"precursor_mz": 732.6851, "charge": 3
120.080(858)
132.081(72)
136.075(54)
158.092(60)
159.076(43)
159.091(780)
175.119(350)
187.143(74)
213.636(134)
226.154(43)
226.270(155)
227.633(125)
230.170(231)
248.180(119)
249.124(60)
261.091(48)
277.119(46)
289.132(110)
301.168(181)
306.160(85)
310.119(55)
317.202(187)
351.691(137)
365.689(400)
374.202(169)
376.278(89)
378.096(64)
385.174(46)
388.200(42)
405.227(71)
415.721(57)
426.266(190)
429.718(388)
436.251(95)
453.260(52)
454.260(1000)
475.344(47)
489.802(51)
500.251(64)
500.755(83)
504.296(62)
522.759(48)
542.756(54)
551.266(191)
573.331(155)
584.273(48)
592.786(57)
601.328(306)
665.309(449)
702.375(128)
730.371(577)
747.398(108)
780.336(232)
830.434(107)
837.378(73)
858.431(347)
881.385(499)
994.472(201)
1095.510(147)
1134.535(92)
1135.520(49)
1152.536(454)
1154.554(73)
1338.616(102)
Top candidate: unknown

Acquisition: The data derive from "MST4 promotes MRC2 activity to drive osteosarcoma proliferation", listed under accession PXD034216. Organism(s): Homo sapiens. The sample: strain: SaOS-2; material: osteosarcoma cells; tmt mix: MST4 overexpression and empty vector control, three replicates each. The sample was digested using trypsin. Instrument used: Orbitrap Fusion. Fragmentation used: HCD.